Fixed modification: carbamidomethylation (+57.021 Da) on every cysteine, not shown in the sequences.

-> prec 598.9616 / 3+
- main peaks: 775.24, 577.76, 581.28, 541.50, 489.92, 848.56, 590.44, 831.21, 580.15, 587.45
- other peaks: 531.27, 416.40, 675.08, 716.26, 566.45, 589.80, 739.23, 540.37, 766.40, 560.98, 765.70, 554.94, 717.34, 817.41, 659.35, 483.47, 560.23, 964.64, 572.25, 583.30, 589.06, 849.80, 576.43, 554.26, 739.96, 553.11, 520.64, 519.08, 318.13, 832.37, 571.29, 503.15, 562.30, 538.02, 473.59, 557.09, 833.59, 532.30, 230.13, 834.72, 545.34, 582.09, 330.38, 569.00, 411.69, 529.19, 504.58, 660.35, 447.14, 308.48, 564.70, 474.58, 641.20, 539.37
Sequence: VM(ox)AEKLEFN(deam)GQDLQR (good, 90%)
Mods: oxidation on M2 and deamidation on N9
Monoisotopic mass: 1793.8618 Da
Intensity explained: 46%
Observed mass: 1793.863 Da
Marked peaks:
- 775.24: y13^2+
- 489.92: y8^2+
- 848.56: y14^2+
- 831.21: y7
- 531.27: y4
- 416.40: y3 or y7^2+
- 675.08: y11^2+
- 716.26: y6
- 739.23: y12^2+
- 540.37: b9^2+
- 817.41: b7
- 659.35: y5
- 554.26: y9^2+
- 318.13: b3
- 832.37: y7 13C
- 532.30: y4 13C
- 660.35: y5 13C
- 447.14: b4

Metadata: Organisms in this study: Escherichia coli and Salmonella enterica subsp. enterica serovar Typhimurium. Capture compound pull-down from bacterial lysates (soluble and membrane fractions), with competition control using 1000-fold excess free nucleotide, triplicates; LC-MS on LTQ Orbitrap Elite or Q Exactive Plus. Digested with trypsin. MS2 resolution: low (0.5 m/z tolerance).